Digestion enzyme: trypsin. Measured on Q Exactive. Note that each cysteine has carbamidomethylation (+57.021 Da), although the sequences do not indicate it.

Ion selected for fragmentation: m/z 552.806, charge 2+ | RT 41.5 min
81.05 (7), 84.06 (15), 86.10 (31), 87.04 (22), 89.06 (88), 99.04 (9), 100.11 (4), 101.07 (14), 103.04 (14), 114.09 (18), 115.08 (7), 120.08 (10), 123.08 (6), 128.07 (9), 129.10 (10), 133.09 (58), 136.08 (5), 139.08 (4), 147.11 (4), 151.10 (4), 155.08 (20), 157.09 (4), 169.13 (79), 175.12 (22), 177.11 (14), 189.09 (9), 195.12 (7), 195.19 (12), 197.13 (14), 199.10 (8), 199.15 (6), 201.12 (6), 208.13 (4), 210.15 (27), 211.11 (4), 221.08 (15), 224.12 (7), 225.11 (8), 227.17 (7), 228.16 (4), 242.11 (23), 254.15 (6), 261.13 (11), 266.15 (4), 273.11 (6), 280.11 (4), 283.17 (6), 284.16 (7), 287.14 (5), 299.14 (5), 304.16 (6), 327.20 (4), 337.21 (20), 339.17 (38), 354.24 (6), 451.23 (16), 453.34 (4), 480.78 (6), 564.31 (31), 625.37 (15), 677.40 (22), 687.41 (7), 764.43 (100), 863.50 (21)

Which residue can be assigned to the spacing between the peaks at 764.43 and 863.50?
Taking the difference yields 99.07, in agreement with valine (V), residue mass 99.07.

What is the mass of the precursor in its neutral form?
Multiplying (m/z − 1.00728) by 2 gives a neutral mass of 1103.597 Da.

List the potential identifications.
SGPVSLIFER
Confidence: secure, 99%

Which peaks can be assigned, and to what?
[(86.10, "immonium L/I"), (120.08, "immonium F"), (175.12, "y1"), (242.11, "b3"), (254.15, "int GPV"), (266.15, "int PVS-H2O"), (284.16, "int PVS"), (287.14, "y2-NH3"), (304.16, "y2"), (451.23, "y3"), (480.78, "y8 2+"), (564.31, "y4"), (677.40, "y5"), (764.43, "y6"), (863.50, "y7")]

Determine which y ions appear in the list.
y1, y2, y3, y4, y5, y6, y7 and y8.